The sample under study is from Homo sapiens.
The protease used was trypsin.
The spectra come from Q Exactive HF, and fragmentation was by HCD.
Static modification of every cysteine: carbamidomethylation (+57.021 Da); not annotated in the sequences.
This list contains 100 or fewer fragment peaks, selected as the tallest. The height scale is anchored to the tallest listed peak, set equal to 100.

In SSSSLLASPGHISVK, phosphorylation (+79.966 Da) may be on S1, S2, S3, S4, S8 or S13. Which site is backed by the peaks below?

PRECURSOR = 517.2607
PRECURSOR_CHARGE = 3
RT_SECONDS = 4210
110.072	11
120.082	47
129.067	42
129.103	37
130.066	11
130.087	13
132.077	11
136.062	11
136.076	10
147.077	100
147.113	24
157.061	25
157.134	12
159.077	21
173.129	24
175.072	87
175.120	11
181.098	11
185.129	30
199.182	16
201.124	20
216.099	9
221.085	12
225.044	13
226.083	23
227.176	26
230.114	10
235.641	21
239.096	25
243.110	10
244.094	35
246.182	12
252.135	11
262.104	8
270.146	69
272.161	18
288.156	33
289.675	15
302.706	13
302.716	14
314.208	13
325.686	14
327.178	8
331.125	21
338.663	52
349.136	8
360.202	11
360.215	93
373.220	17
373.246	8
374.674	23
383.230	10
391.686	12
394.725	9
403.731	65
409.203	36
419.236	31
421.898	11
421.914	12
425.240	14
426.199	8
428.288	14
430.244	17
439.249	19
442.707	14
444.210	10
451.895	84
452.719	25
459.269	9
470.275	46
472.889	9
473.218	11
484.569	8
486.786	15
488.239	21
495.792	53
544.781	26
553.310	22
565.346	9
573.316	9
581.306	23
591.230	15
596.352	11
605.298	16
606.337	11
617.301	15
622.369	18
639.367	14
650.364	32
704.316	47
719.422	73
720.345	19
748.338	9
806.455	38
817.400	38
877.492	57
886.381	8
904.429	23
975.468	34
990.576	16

Localization to S13 is in line with y7^2 at 409.203, y6 at 720.345 and y7 at 817.400; localization to S8 is not. Ion evidence (y7^2 at 409.203, y7 at 817.400 and y9 at 975.468) fits S13, not S4. For y7^2 at 409.203, y7 at 817.400 and y9 at 975.468, S13 gives a match and placement on S3 gives none. The site is S13, and the peptide is written SSSSLLASPGHIS[+79.9663]VK.

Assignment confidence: high
Marked peaks:
- immonium H, 110.072
- y1-H2O, 129.103
- y1-NH3, 130.087
- a2, 147.077
- y1, 147.113
- b2-H2O, 157.061
- internal LA-CO, 157.134
- internal AS, 159.077
- internal SL-CO, 173.129
- b2, 175.072
- internal LA, 185.129
- internal LL-CO, 199.182
- internal SL, 201.124
- internal LL, 227.176
- b3-H2O, 244.094
- y2, 246.182
- b3, 262.104
- internal SSL-H2O, 270.146
- internal LAS, 272.161
- internal SSL, 288.156
- internal SLL, 314.208
- b4-H2O, 331.125
- b4, 349.136
- y7-H3PO4^2, 360.215
- y8-H3PO4^2, 403.731
- y7^2, 409.203
- y4-H3PO4, 428.288
- y9-H3PO4^2, 439.249
- b5-H2O, 444.210
- y8^2, 452.719
- y9^2, 488.239
- y10-H3PO4^2, 495.792
- y10^2, 544.781
- y5-H3PO4, 565.346
- y6-H3PO4, 622.369
- y13-H3PO4^2, 639.367
- y7-H3PO4, 719.422
- y6, 720.345
- y8-H3PO4, 806.455
- y7, 817.400
- y9-H3PO4, 877.492
- y8, 904.429
- y9, 975.468
- y10-H3PO4, 990.576